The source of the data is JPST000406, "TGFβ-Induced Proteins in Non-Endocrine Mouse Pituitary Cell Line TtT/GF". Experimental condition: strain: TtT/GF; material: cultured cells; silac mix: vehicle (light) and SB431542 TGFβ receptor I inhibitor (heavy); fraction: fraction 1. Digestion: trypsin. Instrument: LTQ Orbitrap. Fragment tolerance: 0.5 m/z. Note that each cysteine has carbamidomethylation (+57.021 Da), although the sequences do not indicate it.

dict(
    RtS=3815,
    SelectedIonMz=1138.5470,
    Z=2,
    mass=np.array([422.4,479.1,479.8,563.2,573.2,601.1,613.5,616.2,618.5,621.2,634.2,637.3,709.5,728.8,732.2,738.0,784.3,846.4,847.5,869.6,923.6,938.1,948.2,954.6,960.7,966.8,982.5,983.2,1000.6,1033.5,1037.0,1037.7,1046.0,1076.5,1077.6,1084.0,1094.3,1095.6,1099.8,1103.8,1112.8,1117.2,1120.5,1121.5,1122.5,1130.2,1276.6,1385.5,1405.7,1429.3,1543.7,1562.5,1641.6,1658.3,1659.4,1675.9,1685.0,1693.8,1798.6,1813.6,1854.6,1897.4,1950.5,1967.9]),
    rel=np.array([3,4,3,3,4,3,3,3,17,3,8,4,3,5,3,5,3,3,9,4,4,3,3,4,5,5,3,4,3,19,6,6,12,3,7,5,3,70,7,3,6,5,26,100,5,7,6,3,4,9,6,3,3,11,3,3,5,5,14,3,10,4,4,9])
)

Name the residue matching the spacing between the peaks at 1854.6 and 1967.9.
The peaks are 113.3 apart, matching leucine or isoleucine (L/I) with residue mass 113.1.

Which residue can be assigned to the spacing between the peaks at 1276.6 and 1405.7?
Here the gap is 129.1, a match for glutamate (E) with its residue mass of 129.0.

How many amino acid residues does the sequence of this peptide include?
The peptide is 19 residues long.

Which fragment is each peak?
422.4 is y3; 618.5 is y5; 847.5 is y7; 1033.5 is y9; 1276.6 is y11; 1405.7 is y12; 1693.8 is y14; 1000.6 is b8; 1543.7 is b13; 1854.6 is b16; 1967.9 is b17; 982.5 is b8-H2O; 1641.6 is b14-NH3

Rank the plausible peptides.
- NIELICQENEGENDPVLQR(+6) | 99%

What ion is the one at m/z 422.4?
m/z: 422.4 | Ion: y3 | Description: the last 3 residues (LQR), charge 1+

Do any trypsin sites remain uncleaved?
None.

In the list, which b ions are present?
b8, b13, b16 and b17.

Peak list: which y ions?
y3, y5, y7, y9, y11, y12 and y14.